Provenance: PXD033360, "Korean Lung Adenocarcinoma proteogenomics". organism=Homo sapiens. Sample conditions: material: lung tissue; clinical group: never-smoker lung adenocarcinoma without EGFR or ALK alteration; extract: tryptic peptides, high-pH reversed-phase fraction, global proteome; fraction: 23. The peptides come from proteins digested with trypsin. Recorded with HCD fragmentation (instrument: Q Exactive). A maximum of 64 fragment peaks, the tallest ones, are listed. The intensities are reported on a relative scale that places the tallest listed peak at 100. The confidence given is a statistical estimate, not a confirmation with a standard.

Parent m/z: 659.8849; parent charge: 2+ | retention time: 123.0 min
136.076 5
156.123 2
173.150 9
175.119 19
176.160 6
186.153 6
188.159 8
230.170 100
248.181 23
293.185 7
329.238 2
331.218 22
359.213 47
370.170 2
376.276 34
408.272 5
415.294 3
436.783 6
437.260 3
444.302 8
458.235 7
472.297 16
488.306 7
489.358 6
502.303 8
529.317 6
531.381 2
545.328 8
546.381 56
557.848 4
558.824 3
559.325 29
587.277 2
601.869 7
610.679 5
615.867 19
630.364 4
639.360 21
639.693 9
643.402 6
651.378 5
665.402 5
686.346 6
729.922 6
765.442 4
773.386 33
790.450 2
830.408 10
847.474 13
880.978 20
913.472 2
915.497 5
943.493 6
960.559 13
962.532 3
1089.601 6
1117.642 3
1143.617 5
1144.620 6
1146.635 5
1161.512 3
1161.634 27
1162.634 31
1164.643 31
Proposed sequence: (+229.16)-ELGEDGLK(+229.16) - secure, 98%
Elemental formula: C52[13C]8H101N11[15N]2O19
Calculated monoisotopic mass: 1317.7546 Da
Bonds covered: 6 of 7
Neutral mass: 1317.755 Da
Annotation:
230.170  whole tag
331.218  a1
359.213  b1
376.276  y1
444.302  a2
472.297  b2
489.358  y2
529.317  b3
546.381  y3
643.402  y4-H2O
773.386  b5
790.450  y5
830.408  b6
847.474  y6
915.497  a7
943.493  b7
960.559  y7